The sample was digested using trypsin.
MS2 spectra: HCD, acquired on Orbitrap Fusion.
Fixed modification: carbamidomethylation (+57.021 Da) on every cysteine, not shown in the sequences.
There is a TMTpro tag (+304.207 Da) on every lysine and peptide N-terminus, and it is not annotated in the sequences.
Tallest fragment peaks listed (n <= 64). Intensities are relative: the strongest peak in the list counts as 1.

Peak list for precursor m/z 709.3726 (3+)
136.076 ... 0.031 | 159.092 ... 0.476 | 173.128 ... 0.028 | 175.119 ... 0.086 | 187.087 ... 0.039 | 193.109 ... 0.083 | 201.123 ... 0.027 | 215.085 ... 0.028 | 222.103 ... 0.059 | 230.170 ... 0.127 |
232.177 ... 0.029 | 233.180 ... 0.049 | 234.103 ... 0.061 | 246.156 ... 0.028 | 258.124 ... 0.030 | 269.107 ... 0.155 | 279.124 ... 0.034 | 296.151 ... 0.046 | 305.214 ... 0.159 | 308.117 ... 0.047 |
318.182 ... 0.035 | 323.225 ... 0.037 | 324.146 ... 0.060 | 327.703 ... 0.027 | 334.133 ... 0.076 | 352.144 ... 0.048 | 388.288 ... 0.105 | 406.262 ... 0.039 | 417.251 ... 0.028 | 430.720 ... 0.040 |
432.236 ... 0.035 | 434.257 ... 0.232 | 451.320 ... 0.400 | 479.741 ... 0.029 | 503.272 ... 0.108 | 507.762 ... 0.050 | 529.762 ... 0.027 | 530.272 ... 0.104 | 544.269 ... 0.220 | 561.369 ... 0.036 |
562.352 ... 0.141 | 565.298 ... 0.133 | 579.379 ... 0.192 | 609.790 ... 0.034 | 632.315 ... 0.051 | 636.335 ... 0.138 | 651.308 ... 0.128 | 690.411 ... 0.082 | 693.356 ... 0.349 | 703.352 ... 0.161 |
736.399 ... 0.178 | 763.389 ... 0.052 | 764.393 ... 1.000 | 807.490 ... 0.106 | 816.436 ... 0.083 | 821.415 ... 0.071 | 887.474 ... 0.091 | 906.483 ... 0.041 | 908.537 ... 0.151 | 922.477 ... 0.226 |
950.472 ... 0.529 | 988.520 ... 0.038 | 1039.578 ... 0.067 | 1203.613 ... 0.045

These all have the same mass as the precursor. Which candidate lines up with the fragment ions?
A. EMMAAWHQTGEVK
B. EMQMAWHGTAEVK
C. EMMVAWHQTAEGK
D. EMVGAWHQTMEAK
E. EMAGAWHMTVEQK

E.

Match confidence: 0.99
Peaks accounted for:
immonium W: 159.092
int. TV-CO: 173.128
int. TV: 201.123
int. AW: 258.124
int. HM: 269.107
int. WH-CO: 296.151
tag ion: 305.214
int. WH: 324.146
a_1: 406.262
b_1: 434.257
y_1: 451.320
b_7 2+: 544.269
y_2-H2O: 561.369
y_2-NH3: 562.352
b_2: 565.298
y_2: 579.379
b_8 2+: 609.790
b_3: 636.335
b_9-H2O 2+: 651.308
y_3-H2O: 690.411
b_4: 693.356
a_5: 736.399
b_5: 764.393
y_4: 807.490
y_5: 908.537
a_6: 922.477
b_6: 950.472
y_6: 1039.578